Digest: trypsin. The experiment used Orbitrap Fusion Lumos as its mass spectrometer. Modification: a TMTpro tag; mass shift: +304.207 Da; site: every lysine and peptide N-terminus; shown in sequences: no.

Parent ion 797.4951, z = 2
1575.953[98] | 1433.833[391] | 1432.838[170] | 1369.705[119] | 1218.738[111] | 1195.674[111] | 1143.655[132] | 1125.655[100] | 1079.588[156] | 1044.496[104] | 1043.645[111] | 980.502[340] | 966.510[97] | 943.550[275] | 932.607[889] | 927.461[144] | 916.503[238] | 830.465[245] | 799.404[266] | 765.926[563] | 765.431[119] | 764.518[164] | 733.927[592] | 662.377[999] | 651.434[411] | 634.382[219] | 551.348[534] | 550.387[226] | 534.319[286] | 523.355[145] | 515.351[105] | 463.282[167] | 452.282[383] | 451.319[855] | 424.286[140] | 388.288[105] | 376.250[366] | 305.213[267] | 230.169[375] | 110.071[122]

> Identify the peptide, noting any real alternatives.
#1 ASAQPALTVK, probability 99%

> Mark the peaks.
- y1, 451.319
- y2, 550.387
- y3, 651.434
- y4, 764.518
- y6, 932.607
- y9, 1218.738
- b1, 376.250
- b2, 463.282
- b3, 534.319
- b4, 662.377
- b6, 830.465
- b7, 943.550
- y7-NH3, 1043.645
- b9-H2O, 1125.655
- a4, 634.382
- tag ion, 305.213

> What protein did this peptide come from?
Uncharacterized protein C19orf47 homolog (Q8R3Y5), residues 295 to 304; it is shared, with other genes numbering 1.

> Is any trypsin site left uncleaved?
The peptide contains none.